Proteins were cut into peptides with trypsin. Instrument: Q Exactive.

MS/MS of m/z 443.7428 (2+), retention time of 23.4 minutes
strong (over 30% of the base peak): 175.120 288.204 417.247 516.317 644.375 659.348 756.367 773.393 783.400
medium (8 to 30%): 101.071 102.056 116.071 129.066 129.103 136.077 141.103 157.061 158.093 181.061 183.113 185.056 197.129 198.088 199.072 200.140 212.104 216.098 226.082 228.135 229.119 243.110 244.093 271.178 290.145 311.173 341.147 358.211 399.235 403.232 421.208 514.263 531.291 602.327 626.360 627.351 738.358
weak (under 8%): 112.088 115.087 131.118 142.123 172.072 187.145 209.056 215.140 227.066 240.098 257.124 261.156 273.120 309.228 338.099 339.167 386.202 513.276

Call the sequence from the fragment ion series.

Precursor m/z = 443.7428, charge = 2+, neutral mass = 885.471 Da.

The y series goes from the C-terminus, and its starting value is water plus a proton (19.018):
y1 175.120: +156.102 = R
y2 290.145: +115.025 = D
y3 403.232: +113.087 = L/I
y4 531.291: +128.059 = Q
y5 602.327: +71.036 = A
y6 659.348: +57.021 = G
y7 773.393: +114.045 = N
What is left from the last y ion to MH+: 113.09 = L/I

Assigned peptide INGAQLDR, theoretical mass 885.467 Da. The mass differences alone cannot distinguish L from I.

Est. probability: 99%
Peak identities: 101.071 = Q immonium | 112.088 = R-NH3 immonium | 158.093 = y1-NH3 | 175.120 = y1 | 200.140 = a2 | 228.135 = b2 | 243.110 = internal-NGA | 257.124 = internal-GAQ | 273.120 = y2-NH3 | 290.145 = y2 | 339.167 = b4-NH3 | 386.202 = y3-NH3 | 403.232 = y3 | 513.276 = y4-H2O | 514.263 = y4-NH3 | 531.291 = y4 | 602.327 = y5 | 659.348 = y6 | 756.367 = y7-NH3 | 773.393 = y7